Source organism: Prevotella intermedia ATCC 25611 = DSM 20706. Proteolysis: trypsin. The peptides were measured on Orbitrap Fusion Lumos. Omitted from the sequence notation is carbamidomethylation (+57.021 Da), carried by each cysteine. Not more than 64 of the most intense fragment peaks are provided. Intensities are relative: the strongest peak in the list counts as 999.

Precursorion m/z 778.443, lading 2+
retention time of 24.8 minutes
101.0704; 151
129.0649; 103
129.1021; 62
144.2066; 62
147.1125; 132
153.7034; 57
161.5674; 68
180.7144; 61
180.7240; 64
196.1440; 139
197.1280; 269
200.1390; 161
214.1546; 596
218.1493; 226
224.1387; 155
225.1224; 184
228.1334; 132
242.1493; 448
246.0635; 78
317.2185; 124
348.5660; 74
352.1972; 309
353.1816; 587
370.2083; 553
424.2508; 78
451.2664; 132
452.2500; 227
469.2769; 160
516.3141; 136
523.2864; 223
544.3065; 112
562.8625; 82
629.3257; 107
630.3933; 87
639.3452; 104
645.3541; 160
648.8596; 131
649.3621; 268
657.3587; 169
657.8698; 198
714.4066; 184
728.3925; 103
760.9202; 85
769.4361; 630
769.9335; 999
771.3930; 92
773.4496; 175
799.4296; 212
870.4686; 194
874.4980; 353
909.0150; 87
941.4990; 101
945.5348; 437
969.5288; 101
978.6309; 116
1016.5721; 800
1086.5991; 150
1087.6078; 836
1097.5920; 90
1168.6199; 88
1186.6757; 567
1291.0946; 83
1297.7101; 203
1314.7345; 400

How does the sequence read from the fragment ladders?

Charge 2+ and m/z 778.443 put the neutral mass of the precursor at 1554.871 Da.

Here is the y series, read from the C-terminus and starting from water plus a proton (19.018):
y1 147.1125: +128.0947 = K
y2 218.1493: +71.0368 = A
y3 317.2185: +99.0692 = V
y5 516.3141: +199.0956 = a gap that fits A + Q (order open)
y6 645.3541: +129.0400 = E
y7 773.4496: +128.0955 = K
y8 874.4980: +101.0484 = T
y9 945.5348: +71.0368 = A
y10 1016.5721: +71.0373 = A
y11 1087.6078: +71.0357 = A
y12 1186.6757: +99.0679 = V
y13 1314.7345: +128.0588 = Q
Last y -> MH+ (whole peptide): 241.14 = a gap that fits L/I + Q (order open)

Start at 1.007 (a proton) and follow the b series from the N-terminus:
b2 242.1493: +241.1420 = a gap that fits L/I + Q (order open)
b3 370.2083: +128.0590 = Q
b4 469.2769: +99.0686 = V
b ion 1168.6199: +699.3430 = an open gap

Between the cleavages of b 1168.6199 and y 516.3141, by the precursor mass: 128.05 = Q
Between the cleavages of b 1168.6199 and y 317.2185, by the precursor mass: 71.05 = A

What the steps support is [gap 241.1420]QVAAATKEQAVAK; they leave the rest open.

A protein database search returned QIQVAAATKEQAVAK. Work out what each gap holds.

QI accounts for the 241.1420 gap (calc. 241.143).
Calculated mass 1554.873 Da; observed 1554.871 Da.

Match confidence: confident
Fragment annotation: 101.0704 a1, 129.1021 y1-H2O, 147.1125 y1, 200.1390 y2-H2O, 214.1546 a2, 218.1493 y2, 224.1387 b2-H2O, 225.1224 b2-NH3, 228.1334 int(QV), 242.1493 b2, 317.2185 y3, 352.1972 b3-H2O, 353.1816 b3-NH3, 370.2083 b3, 451.2664 b4-H2O, 452.2500 b4-NH3, 469.2769 b4, 516.3141 y5, 523.2864 b5-NH3, 544.3065 y11++, 645.3541 y6, 648.8596 y13-H2O++, 649.3621 y13-NH3++, 657.8698 y13++, 714.4066 y14++, 769.4361 prec-H2O++, 769.9335 prec-NH3++, 773.4496 y7, 874.4980 y8, 945.5348 y9, 1016.5721 y10, 1087.6078 y11, 1168.6199 b11, 1186.6757 y12, 1297.7101 y13-NH3, 1314.7345 y13